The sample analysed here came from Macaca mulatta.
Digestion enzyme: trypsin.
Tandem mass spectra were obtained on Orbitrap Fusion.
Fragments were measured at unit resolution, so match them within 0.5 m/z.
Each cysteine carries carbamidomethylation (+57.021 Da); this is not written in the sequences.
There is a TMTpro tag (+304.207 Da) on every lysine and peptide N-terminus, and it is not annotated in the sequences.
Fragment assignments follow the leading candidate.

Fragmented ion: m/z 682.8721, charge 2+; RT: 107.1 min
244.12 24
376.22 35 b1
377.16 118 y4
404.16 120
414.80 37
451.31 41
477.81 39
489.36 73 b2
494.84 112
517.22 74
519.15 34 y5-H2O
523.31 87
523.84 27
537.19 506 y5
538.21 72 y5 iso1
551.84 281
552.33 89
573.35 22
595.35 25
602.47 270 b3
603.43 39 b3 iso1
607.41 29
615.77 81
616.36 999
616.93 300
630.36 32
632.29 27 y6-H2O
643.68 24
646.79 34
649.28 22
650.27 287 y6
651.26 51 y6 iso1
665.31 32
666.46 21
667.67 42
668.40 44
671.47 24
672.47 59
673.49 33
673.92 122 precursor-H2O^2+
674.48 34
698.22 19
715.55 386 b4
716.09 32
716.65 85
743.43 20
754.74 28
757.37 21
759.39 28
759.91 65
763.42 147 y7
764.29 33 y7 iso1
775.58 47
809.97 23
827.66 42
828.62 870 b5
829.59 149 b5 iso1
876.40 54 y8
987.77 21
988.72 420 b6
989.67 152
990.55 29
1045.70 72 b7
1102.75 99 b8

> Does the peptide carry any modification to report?
No modification to report.

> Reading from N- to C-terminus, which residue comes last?
Aspartate, written D.

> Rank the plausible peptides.
ALLLLCGGED - 0.99